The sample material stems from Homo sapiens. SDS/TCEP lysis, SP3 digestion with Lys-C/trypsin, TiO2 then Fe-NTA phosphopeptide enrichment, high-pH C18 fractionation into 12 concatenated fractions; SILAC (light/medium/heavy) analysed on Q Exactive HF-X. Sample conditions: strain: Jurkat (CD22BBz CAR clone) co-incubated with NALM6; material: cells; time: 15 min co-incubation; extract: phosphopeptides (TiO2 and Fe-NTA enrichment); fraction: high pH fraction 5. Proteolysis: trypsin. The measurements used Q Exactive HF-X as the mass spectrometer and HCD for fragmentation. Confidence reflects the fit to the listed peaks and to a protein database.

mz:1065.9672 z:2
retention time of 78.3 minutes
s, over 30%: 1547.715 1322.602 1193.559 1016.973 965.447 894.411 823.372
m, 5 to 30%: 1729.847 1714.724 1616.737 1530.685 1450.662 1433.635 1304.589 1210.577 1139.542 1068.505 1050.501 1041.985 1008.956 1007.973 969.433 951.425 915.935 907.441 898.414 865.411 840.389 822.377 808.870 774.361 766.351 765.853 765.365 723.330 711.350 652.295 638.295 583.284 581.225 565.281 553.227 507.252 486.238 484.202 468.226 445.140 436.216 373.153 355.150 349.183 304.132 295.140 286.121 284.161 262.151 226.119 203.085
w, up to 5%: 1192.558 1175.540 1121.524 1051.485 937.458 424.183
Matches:
* AMTLS(+79.97)PQEEVAAGQMASSSR (99%)
Monoisotopic mass: 2129.9123 Da
Mass error: +3.6 ppm
Share of listed intensity explained: 81%
Protein match: Transforming acidic coiled-coil-containing protein 3 (TACC3, Q9Y6A5)
Species: Homo sapiens
Labelled peaks:
262.151 → y2
349.183 → y3
436.216 → y4
507.252 → y5
638.295 → y6
766.351 → y7
823.372 → y8
894.411 → y9
965.447 → y10
1193.559 → y12
1322.602 → y13
1450.662 → y14
1547.715 → y15
774.361 → y15^2
1714.724 → y16
203.085 → b2
304.132 → b3
1175.540 → y12-H2O
1304.589 → y13-H2O
1433.635 → y14-NH3
1530.685 → y15-NH3
765.853 → y15-NH3^2
1616.737 → y16-H3PO4
808.870 → y16-H3PO4^2
865.411 → y17-H3PO4^2
915.935 → y18-H3PO4^2
286.121 → b3-H2O
486.238 → b5-H3PO4
711.350 → b7-H3PO4
840.389 → b8-H3PO4
969.433 → b9-H3PO4
1068.505 → b10-H3PO4
1139.542 → b11-H3PO4
1210.577 → b12-H3PO4
1016.973 → precursor-H3PO4^2
226.119 → int PQ
484.202 → int PQEE